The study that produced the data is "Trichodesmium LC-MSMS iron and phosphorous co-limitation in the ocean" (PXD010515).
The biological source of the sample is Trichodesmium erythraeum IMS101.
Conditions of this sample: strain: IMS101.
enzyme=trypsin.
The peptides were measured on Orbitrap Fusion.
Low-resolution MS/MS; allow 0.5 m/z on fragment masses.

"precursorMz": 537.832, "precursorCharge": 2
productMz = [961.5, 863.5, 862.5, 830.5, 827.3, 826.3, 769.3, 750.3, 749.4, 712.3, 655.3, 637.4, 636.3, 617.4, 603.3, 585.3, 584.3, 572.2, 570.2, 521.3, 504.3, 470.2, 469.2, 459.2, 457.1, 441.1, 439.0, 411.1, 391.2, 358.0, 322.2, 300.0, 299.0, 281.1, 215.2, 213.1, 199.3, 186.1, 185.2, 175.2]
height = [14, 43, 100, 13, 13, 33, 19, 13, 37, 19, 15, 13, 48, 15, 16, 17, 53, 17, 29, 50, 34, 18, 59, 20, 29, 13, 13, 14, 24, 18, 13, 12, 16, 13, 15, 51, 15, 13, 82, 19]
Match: IVLIDFGAVK
Confidence: medium, 70%
Lower-ranked matches: VILIDFGAVK (very low, 25%)
Another sequence also explains some of the peaks.
Annotation for the first candidate:
* 521.3 = y5+
* 636.3 = y6+
* 749.4 = y7+
* 862.5 = y8+
* 961.5 = y9+
* 213.1 = b2+
* 185.2 = a2+
* 637.4 = y6+ M+1
* 750.3 = y7+ M+1
* 863.5 = y8+ M+1